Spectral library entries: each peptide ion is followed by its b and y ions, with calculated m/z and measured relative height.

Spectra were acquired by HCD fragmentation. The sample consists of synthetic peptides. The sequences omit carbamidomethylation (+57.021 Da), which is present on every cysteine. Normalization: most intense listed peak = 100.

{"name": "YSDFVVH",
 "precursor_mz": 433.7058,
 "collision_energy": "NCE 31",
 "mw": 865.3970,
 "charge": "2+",
 "MZ": [156.0768, 251.1026, 255.1452, 354.2136, 366.1296, 501.2820, 616.3090, 703.3409],
 "intensity": [100, 8, 57, 7, 3, 13, 12, 28],
 "ann": ["y1", "b2", "y2", "y3", "b3", "y4", "y5", "y6"]}

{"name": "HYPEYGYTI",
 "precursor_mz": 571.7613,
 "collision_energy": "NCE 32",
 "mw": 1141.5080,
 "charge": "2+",
 "MZ": [132.1019, 233.1496, 301.1295, 345.6477, 374.1585, 506.2140, 527.2249, 690.2882, 745.3403, 747.3097, 910.3730, 1011.4207],
 "intensity": [44, 82, 79, 3, 4, 7, 24, 10, 4, 100, 59, 10],
 "ann": ["y1", "y2", "b2", "b5++", "b6++", "b8++", "b4", "b5", "y6", "b6", "b7", "b8"]}

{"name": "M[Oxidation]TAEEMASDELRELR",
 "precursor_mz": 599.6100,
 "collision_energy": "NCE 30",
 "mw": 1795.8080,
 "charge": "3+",
 "MZ": [175.1190, 249.0903, 288.2030, 320.1275, 343.7190, 408.2403, 449.1701, 465.7538, 509.2698, 544.7884, 610.3086, 674.8299, 739.3512, 774.8698, 815.4734, 825.3936, 930.5003],
 "intensity": [9, 28, 12, 4, 6, 11, 3, 2, 11, 28, 43, 53, 64, 100, 1, 26, 2],
 "ann": ["y1", "b2", "y2", "b3", "y5++", "y6++", "b4", "y7++", "y8++", "y9++", "y10++", "y11++", "y12++", "y13++", "y6", "y14++", "y7"]}

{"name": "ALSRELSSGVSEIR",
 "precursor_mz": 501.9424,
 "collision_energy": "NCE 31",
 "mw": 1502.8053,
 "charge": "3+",
 "MZ": [175.1190, 185.1284, 252.6425, 288.2030, 302.1767, 335.6978, 417.2456, 428.2616, 451.2405, 504.2776, 557.3042, 603.3461, 616.8333, 660.3675, 670.3882, 716.8914, 747.3995, 757.4203, 834.4316, 844.4523, 901.4738, 1000.5422, 1076.5582],
 "intensity": [7, 8, 3, 31, 3, 1, 11, 2, 1, 98, 10, 14, 2, 100, 13, 11, 21, 12, 10, 5, 37, 3, 1],
 "ann": ["y1", "b2", "y4++", "y2", "y5++", "b6++", "y3", "b4", "b9++", "y4", "b5", "y5", "y11++", "y6", "b6", "y13++", "y7", "b7", "y8", "b8", "b9", "b10", "y10"]}

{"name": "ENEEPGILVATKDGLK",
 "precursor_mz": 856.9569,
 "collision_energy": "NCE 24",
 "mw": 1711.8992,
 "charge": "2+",
 "MZ": [147.1128, 244.0928, 317.2183, 373.1354, 502.1780, 606.3715, 670.8928, 732.4250, 735.4141, 769.3363, 792.4356, 831.4935, 944.5775, 1114.6830, 1211.7358, 1340.7784, 1396.6954],
 "intensity": [11, 10, 13, 9, 18, 48, 13, 18, 10, 8, 7, 13, 25, 5, 100, 6, 6],
 "ann": ["y1", "b2", "y3", "b3", "b4", "y12++", "y13++", "y7", "y14++", "b7", "y15++", "y8", "y9", "y11", "y12", "y13", "b13"]}